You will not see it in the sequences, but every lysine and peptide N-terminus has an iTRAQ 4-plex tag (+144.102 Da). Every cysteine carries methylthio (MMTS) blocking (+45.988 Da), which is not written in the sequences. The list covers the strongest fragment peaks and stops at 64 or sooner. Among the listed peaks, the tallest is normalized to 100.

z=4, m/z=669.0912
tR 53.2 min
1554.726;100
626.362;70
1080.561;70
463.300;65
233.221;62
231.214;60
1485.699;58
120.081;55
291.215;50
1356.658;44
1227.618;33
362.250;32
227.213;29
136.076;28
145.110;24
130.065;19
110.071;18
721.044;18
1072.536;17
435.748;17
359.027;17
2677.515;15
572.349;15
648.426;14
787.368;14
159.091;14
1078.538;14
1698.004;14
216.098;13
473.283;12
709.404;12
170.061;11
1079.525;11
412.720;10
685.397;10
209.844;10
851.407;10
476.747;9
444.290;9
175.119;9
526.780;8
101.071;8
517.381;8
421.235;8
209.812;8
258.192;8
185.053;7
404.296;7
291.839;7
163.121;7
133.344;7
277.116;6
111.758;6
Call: GLTGVHDQQFEESFTNIYTAK
Reliability: 99%
Modified residues: only the fixed ones
Molecular formula: C114[13C]6H181N29[15N]2O38
Theoretical neutral mass: 2672.3326 Da
Precursor mass error: +1.2 ppm
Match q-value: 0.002
Protein: Purple acid phosphatase (TRITD_4Bv1G139640, A0A9R0T629)
Protein positions: 86-106
Protein's organism: Triticum turgidum
Order not shown by the fragments: G1-G4, S13-I17
Peak assignments: 291.215: y1 +K, 362.250: y2 +A, 463.300: y3 +T, 626.362: y4 +Y, 473.283: b4, 572.349: b5 +V, 709.404: b6 +H, 412.720: b7++ +D, 476.747: b8++ +Q, 1080.561: b9 +Q, 1227.618: b10 +F, 1356.658: b11 +E, 1485.699: b12 +E, 1554.726: b13-H2O, 851.407: b14-H2O++, 216.098: int TN, 277.116: int FE, 101.071: imm(Q), 110.071: imm(H), 120.081: imm(F), 136.076: imm(Y), 145.110: tag ion

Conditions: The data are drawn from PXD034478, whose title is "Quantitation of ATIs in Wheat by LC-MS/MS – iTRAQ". The study's record names Triticum aestivum and Triticum turgidum subsp. durum. Digestion: trypsin. The instrument was Q Exactive HF.